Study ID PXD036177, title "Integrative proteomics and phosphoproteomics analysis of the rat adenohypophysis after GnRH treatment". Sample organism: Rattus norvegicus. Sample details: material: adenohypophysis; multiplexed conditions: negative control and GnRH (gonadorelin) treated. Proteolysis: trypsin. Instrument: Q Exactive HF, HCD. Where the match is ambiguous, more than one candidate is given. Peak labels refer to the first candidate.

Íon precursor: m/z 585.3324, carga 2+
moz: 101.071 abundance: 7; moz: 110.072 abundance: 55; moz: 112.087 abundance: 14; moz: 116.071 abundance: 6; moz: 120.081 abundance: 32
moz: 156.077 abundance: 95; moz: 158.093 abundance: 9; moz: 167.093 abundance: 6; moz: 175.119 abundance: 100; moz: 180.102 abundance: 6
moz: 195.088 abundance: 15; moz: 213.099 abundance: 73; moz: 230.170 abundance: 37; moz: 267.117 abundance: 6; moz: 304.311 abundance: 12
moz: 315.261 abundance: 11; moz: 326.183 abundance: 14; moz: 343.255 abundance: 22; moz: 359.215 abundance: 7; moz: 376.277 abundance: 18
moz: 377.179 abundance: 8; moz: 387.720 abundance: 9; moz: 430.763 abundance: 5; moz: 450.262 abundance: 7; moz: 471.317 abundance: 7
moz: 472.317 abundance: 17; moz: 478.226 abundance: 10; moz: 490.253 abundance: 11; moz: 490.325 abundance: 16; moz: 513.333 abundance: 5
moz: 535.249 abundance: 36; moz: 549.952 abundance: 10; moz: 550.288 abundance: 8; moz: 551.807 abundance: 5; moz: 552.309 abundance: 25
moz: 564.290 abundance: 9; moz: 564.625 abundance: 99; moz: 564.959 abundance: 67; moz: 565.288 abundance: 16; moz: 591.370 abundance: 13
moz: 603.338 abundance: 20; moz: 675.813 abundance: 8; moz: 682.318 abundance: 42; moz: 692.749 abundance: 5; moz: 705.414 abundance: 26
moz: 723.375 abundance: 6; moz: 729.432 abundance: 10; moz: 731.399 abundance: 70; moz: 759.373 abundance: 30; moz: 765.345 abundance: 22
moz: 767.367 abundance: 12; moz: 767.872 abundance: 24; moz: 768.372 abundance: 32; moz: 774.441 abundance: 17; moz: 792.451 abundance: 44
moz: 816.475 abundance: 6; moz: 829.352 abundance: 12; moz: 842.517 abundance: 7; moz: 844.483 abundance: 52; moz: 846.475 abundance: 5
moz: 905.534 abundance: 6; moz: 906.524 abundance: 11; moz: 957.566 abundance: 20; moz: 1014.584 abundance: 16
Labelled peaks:
| m/z | ion |
|---|---|
| 156.077 | y1 |
| 213.099 | y2 |
| 731.399 | b4 |
| 110.072 | H immonium |
| 844.483 | b5 |
| 230.170 | tag ion |
| 603.338 | b3 |
| 957.566 | b6 |
| 1014.584 | b7 |
| 195.088 | y2-H2O |
| 326.183 | y3 |
| 490.253 | b2 |
| 101.071 | Q immonium |
| 359.215 | b1 |
Candidate: (tmt)-EMLQLLGH
Assignment confidence: 99%
Formula: C49[13C]4H89N12[15N]O14S
Calculated monoisotopic mass: 1168.6477 Da
Intensity explained: 34%
Cleavages seen: 7 of 7
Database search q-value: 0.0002
Species: Rattus norvegicus
Observed mass: 1168.650 Da
Order taken from the database: none